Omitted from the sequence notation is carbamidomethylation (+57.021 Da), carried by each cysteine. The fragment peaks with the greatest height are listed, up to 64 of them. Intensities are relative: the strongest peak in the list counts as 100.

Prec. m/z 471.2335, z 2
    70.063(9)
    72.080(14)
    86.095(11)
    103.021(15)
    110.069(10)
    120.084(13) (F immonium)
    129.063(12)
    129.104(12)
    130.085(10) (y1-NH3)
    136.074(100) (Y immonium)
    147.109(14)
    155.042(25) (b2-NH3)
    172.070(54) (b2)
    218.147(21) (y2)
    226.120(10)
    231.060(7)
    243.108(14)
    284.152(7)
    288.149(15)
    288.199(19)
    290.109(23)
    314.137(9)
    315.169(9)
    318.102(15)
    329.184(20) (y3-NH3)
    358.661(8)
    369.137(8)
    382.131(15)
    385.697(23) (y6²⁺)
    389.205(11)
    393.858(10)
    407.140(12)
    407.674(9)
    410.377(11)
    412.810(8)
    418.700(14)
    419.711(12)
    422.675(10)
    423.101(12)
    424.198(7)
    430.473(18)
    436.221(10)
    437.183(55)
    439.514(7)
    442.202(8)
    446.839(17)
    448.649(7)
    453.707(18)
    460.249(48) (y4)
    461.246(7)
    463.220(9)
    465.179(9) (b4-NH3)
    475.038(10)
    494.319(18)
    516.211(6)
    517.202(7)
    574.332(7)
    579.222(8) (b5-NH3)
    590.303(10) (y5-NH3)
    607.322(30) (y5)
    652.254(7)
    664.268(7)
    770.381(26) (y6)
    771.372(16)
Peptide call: GNYFNQAK
Match confidence: probable
Other contenders: -
Elemental formula: C42H60N12O13; Error: +12.9 ppm; Bond coverage: 4 of 7; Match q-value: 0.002; Observed mass: 940.452 Da

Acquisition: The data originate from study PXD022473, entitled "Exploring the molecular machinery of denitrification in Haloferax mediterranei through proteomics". The analysed material came from Haloferax mediterranei ATCC 33500. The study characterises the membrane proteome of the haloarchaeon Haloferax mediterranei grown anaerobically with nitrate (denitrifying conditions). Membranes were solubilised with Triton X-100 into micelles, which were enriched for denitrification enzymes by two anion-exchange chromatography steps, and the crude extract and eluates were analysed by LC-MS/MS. Conditions of this sample: strain: R-4 (ATCC 33500); material: membrane fraction (detergent micelles); genotype: wild type; treatment: anaerobic with 50 mM nitrate (denitrifying); time: 6 days anaerobic incubation; medium: 20% salt water with 0.5% yeast extract; extract: Triton X-100 solubilised membrane proteins; method: reversed-phase peptide LC, positive ESI QTOF, Auto MS/MS. The digesting enzyme was trypsin. Fragmentation method: CID.